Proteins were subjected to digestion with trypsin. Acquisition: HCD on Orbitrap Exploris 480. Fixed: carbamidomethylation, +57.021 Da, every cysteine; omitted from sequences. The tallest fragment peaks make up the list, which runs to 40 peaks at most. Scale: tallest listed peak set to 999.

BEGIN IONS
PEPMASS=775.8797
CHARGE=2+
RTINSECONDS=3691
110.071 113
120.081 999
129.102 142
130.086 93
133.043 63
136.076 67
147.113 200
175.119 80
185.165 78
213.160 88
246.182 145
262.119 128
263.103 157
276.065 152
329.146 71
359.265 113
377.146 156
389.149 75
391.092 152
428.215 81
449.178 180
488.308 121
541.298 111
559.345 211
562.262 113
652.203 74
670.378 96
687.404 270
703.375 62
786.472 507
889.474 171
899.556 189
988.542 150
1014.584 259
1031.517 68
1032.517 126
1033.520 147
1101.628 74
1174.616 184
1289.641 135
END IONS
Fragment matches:
147.113 → y1+ +K
246.182 → y2+ +V
359.265 → y3+ +I
488.308 → y4+ +E
559.345 → y5+ +A
687.404 → y6+ +Q
786.472 → y7+ +V
899.556 → y8+ +I
1014.584 → y9+ +D
1174.616 → y10+ +C
1289.641 → y11+ +D
262.119 → b3+ +GGF
377.146 → b4+ +D
652.203 → b6+ +CD
129.102 → y1-H2O+
130.086 → y1-NH3+
670.378 → y6-NH3+
185.165 → int(IV-CO)
213.160 → int(IV)
263.103 → int(FD)
276.065 → int(DC)
329.146 → int(QAE)
389.149 → int(CDI)
391.092 → int(DCD)
428.215 → int(VQAE)
120.081 → immonium F
133.043 → immonium C(cam)
Peptide: GGFDCDIVQAEIVK
How sure: 0.99
Close rivals: none
Mods: only the fixed ones; Molecular formula: C67H107N17O23S; Precursor mass error: +0.1 ppm; Intensity explained: 77%; Termini: one end was not made by the enzyme; Residues whose order the peaks leave open: G1-F3